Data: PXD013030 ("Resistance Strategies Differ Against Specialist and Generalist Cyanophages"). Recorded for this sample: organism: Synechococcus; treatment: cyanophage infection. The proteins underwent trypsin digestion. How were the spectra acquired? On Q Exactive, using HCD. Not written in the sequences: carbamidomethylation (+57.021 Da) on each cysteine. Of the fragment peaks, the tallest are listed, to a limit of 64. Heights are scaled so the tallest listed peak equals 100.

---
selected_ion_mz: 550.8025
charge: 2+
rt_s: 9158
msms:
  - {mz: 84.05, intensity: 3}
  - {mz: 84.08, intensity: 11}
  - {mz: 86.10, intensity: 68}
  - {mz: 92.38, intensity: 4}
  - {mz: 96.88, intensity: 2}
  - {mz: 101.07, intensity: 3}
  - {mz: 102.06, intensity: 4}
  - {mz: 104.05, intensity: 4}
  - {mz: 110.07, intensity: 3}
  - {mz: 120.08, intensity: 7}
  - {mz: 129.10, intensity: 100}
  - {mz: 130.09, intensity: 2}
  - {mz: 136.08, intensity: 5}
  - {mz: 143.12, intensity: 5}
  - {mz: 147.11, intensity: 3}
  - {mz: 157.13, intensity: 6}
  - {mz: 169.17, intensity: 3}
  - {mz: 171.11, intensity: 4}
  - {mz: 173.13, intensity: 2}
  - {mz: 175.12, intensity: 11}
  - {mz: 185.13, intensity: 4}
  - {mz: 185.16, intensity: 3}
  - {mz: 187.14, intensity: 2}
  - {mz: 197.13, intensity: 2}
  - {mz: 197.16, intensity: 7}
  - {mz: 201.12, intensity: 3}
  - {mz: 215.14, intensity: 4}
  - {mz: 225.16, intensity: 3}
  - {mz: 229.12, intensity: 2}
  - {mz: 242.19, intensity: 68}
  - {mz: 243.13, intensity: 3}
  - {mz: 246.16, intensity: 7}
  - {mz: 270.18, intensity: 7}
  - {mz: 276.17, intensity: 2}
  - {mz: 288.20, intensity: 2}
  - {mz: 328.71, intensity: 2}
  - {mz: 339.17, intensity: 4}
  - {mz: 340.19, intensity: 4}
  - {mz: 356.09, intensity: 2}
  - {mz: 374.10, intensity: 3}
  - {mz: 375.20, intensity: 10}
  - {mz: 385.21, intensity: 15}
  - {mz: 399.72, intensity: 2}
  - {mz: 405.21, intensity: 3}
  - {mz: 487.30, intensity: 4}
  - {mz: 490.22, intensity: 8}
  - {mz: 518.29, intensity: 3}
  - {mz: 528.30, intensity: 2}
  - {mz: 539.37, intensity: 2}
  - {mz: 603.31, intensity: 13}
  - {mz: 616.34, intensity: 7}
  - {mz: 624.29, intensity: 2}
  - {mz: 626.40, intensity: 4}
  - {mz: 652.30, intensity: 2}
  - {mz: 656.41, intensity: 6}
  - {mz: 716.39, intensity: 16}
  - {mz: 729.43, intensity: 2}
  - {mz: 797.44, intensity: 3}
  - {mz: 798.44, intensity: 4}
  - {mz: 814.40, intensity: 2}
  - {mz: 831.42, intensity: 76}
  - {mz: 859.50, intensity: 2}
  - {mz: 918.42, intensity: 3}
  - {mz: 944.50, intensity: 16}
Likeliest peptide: VGLDLADELR
Assignment confidence: 40%
Next best: VLGDLADELR [35%]
These differ by one swap of neighbours.
Fragment ions (top candidate):
  84.05 immonium E-H2O
  86.10 immonium L/I
  102.06 immonium E
  129.10 a2
  143.12 GL-CO internal
  157.13 LA-CO internal
  171.11 GL internal
  175.12 y1
  185.13 LA internal
  201.12 LD-CO internal
  215.14 EL-CO internal
  229.12 LD internal
  242.19 a3
  243.13 EL internal
  270.18 b3
  288.20 y2
  385.21 b4
  603.31 y5
  716.39 y6
  814.40 y7-NH3
  831.42 y7
  944.50 y8